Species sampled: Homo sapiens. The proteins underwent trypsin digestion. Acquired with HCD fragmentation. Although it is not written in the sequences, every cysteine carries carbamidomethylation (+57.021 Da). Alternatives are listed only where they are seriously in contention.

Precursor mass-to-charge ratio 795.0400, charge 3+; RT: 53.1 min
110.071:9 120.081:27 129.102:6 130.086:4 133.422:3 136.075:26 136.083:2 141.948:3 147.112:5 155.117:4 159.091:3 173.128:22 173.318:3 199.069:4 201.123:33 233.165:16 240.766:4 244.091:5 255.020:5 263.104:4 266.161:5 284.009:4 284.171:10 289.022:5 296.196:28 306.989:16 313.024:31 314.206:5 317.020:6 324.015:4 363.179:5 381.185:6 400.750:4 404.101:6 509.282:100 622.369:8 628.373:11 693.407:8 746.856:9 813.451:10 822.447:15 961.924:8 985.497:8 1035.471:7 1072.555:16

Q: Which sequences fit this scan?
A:
* LSIFDAN[Deamidated]ESGFESYEALPQHK (confidence 98%)

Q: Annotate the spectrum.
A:
110.071: H immonium
120.081: F immonium
129.102: y_1-18
130.086: y_1-17
136.075: Y immonium
147.112: y_1
173.128: a_2
201.123: b_2
263.104: FD internal
266.161: y_2-18
284.171: y_2
296.196: b_3-18
314.206: b_3
363.179: PQH internal
509.282: y_4
622.369: y_5
693.407: y_6
746.856: y_13^2
822.447: y_7
961.924: y_17^2
985.497: y_8
1035.471: b_10
1072.555: y_9